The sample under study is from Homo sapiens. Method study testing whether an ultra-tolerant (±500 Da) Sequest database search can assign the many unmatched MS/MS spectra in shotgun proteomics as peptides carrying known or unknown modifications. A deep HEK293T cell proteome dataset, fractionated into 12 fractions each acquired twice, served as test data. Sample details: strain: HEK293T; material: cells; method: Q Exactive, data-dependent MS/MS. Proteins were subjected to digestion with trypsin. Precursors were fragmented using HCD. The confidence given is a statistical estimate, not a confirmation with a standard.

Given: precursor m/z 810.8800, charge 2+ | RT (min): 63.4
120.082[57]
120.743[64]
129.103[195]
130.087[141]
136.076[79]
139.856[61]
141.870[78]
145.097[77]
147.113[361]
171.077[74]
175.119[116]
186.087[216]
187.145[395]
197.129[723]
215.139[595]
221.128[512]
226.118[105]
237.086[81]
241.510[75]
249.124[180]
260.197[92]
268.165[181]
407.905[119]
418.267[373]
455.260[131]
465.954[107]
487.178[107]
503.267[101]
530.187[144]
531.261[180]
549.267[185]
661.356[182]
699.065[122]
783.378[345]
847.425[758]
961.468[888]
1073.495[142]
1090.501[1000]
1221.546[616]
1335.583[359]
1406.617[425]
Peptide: ITANMENGENEGTIK [0.99]
PTMs: none; Elemental formula: C65H109N19O27S; Theoretical neutral mass: 1619.7461 Da; Share of listed intensity explained: 72%; Protein match: Band 4.1-like protein 4A (EPB41L4A, Q9HCS5); Location: 370-384; Protein's organism: Homo sapiens
Peak assignments:
- 1090.501: y10+
- 961.468: y9+
- 847.425: y8+
- 197.129: b2-H2O+
- 1221.546: y11+
- 215.139: b2+
- 1406.617: y13+
- 187.145: a2+
- 418.267: y4+
- 147.113: y1+
- 1335.583: y12+
- 186.087: AN internal
- 129.103: y1-H2O+
- 661.356: y6+
- 268.165: b3-H2O+
- 531.261: b5+
- 130.087: y1-NH3+
- 503.267: a5+
- 260.197: y2+